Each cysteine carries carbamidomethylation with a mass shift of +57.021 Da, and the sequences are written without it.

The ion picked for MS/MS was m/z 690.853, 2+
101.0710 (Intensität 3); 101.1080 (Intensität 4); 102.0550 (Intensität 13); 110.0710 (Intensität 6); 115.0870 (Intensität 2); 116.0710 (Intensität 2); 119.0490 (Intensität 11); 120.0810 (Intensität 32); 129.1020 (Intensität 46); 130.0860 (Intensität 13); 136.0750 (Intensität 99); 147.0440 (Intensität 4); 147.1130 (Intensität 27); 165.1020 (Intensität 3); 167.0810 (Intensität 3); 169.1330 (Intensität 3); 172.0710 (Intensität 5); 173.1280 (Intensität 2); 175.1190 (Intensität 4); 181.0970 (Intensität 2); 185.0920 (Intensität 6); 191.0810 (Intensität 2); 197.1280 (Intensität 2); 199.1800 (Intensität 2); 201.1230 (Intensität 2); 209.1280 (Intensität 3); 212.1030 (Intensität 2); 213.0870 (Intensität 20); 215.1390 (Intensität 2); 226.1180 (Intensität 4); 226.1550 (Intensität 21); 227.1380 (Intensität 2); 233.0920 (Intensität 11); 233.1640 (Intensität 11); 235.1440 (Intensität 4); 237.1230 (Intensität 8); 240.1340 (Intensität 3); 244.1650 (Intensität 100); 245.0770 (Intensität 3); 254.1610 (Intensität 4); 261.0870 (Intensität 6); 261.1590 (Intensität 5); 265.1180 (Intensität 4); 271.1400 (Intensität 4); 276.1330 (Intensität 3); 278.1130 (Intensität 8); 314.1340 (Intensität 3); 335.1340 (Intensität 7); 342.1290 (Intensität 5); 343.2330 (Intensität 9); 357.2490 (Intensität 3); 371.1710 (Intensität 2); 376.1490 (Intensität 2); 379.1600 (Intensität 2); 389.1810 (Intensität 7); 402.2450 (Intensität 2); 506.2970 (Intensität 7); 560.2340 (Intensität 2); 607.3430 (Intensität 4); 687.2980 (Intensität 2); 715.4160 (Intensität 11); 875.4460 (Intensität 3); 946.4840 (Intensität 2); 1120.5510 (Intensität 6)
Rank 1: LFSSACPGGIMLK
Match confidence: 90%
Modifications: only the fixed ones; Theoretical neutral mass: 1379.6941 Da; Bonds covered: 5 of 12; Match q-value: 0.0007; Neutral mass: 1379.691 Da; Stretches of unproven order: L1-F2, P7-L12
Interpreted peaks: y1 at 147.11, y7 at 715.42, y8 at 875.45, y9 at 946.48, y11 at 1120.55, b2 at 261.16, y1-H2O at 129.10, y1-NH3 at 130.09, a2 at 233.16, imm(K) at 101.11, imm(F) at 120.08

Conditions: Proteins were subjected to digestion with trypsin. Mass spectrometer: Q Exactive HF-X.